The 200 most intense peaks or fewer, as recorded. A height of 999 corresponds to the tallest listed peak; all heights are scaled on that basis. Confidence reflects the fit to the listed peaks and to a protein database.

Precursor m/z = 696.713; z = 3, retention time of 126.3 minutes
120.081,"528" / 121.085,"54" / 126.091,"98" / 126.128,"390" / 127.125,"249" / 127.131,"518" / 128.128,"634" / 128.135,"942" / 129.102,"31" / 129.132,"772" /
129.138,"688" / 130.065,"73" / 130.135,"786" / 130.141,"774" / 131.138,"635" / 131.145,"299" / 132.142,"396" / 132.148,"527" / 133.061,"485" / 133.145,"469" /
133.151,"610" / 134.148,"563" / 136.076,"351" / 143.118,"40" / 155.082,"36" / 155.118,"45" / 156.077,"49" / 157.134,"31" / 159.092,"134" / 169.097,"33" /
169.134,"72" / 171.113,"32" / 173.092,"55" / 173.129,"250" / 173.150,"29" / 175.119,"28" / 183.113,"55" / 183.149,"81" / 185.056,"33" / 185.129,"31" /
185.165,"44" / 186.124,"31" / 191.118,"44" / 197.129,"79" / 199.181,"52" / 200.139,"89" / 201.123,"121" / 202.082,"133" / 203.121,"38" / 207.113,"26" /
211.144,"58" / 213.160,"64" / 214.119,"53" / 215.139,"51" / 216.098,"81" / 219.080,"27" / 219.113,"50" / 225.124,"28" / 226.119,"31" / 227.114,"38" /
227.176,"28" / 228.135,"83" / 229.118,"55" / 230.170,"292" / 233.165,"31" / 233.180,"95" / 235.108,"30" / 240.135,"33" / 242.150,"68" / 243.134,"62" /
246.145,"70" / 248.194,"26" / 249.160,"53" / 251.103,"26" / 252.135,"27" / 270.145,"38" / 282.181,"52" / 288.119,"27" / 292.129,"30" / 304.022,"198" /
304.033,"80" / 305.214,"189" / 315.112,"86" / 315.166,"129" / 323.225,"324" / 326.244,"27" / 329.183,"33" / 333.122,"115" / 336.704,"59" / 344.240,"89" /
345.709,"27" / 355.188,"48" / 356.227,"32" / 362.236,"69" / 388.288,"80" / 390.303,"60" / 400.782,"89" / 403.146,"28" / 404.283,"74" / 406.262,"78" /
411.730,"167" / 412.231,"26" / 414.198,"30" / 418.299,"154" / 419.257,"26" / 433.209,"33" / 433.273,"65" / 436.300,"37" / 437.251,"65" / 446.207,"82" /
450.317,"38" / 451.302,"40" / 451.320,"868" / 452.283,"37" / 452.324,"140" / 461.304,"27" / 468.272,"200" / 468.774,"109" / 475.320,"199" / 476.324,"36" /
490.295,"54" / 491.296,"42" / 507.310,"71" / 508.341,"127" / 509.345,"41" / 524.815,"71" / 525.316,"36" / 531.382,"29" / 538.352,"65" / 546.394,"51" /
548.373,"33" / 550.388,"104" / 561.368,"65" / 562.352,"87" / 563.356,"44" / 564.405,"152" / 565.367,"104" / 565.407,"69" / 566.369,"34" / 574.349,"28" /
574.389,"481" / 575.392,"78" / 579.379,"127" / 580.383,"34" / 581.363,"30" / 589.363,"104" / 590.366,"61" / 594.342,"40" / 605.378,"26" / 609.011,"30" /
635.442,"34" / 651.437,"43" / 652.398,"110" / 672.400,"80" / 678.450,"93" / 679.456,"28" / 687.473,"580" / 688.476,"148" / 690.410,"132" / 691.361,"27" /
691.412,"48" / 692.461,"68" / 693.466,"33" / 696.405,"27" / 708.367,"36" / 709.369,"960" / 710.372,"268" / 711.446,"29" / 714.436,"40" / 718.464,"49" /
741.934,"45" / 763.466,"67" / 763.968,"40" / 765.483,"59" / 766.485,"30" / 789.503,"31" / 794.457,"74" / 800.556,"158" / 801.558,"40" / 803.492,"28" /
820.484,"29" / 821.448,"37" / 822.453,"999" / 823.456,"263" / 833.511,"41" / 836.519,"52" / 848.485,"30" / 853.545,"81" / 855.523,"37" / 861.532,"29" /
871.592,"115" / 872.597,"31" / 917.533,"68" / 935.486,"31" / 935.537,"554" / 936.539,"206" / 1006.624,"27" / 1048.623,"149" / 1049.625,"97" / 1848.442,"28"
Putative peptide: (tmtpro)-TTSDLLLVMSNLYSLN
Certainty: almost certain, 99%
Lower-ranked matches: -
Elemental formula: C86[13C]7H155N19[15N]2O30S
Backbone bonds with an ion: 8 of 15
Neutral mass: 2087.117 Da
Cleavage: one end was not made by the enzyme
Fragment annotation:
246.15	y2
406.26	b1
507.31	b2
594.34	b3
709.37	b4
822.45	b5
935.54	b6
1048.62	b7
228.14	y2-H2O
229.12	y2-NH3
315.17	y3-H2O
691.36	b4-H2O
917.53	b6-H2O
794.46	a5
315.11	int(MSN-H2O)
326.24	int(LLV)
333.12	int(MSN)
446.21	int(MSNL)
136.08	Imm-Y
305.21	whole tag
126.13	tag reporter
127.13	tag reporter
127.13	tag reporter
128.13	tag reporter
128.14	tag reporter
129.13	tag reporter
129.14	tag reporter
130.14	tag reporter
130.14	tag reporter
131.14	tag reporter
131.15	tag reporter
132.14	tag reporter
132.15	tag reporter
133.15	tag reporter
133.15	tag reporter
134.15	tag reporter
710.37	b4 iso1
823.46	b5 iso1
936.54	b6 iso1
1049.63	b7 iso1

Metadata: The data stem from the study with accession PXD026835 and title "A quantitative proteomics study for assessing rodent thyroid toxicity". The sample was sourced from Rattus norvegicus. The sample: strain: Wistar (RjHan:WI), male; material: liver; fraction: 1. The proteins had been digested by trypsin. The peptide ions were fragmented by HCD; the mass spectrometer was Q Exactive HF.